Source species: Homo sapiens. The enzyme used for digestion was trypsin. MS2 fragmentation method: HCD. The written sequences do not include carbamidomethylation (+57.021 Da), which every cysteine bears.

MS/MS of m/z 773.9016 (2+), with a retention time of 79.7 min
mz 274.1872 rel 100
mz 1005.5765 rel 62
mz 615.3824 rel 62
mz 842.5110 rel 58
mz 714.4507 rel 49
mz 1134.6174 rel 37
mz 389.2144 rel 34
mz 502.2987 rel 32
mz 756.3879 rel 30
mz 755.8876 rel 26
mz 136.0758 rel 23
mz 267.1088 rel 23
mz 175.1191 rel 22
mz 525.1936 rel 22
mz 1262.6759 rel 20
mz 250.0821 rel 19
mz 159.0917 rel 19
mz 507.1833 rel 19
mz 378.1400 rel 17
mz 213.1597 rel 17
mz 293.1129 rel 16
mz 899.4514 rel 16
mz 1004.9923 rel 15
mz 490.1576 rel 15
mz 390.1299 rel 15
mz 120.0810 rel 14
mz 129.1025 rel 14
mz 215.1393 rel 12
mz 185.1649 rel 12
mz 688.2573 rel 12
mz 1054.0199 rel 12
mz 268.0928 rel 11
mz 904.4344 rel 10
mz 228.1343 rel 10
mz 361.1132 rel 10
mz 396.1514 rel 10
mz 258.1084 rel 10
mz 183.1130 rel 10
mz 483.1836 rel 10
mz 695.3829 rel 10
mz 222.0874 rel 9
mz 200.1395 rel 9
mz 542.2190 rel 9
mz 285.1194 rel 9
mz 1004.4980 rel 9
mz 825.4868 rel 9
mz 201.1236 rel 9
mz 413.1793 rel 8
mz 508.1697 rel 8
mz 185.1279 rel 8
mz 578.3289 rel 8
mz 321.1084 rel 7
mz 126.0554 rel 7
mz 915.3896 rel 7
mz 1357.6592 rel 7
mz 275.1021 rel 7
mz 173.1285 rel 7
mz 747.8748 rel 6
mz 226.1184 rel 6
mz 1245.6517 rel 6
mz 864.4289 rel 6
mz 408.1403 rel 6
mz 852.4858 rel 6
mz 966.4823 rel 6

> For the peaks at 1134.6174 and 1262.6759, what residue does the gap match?
That is a gap of 128.0585, so it matches glutamine (Q) (residue mass 128.0586).

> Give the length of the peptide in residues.
It has 12 residues.

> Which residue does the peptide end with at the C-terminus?
Arginine [R].

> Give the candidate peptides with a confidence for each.
[Acetyl]-QNQEYQVLLDVR
Confidence: 99%

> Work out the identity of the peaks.
136.08 (imm(Y)) | 175.12 (y1) | 185.16 (internal VL-CO) | 200.14 (internal QV-CO) | 213.16 (internal VL) | 228.13 (internal QV) | 258.11 (internal QE) | 267.11 (b2-H2O) | 268.09 (b2-NH3) | 274.19 (y2) | 275.10 (internal EY-H2O) | 285.12 (b2) | 293.11 (internal EY) | 389.21 (y3) | 396.15 (b3-NH3) | 413.18 (b3) | 502.30 (y4) | 525.19 (b4-NH3) | 542.22 (b4) | 615.38 (y5) | 688.26 (b5-NH3) | 714.45 (y6) | 825.49 (y7-NH3) | 842.51 (y7) | 915.39 (b7-NH3) | 1005.58 (y8) | 1134.62 (y9) | 1245.65 (y10-NH3) | 1262.68 (y10)

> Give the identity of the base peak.
The signal at m/z 274.1872 corresponds to y2, namely the last 2 residues (VR), charge 1+.

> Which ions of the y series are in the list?
y1, y2, y3, y4, y5, y6, y7, y8, y9 and y10.

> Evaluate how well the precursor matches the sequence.
The mass error is +6.4 ppm, as the calculated m/z is 773.8966.

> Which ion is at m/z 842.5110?
That's y7 at m/z 842.5110, in other words the last 7 residues (QVLLDVR), charge 1+.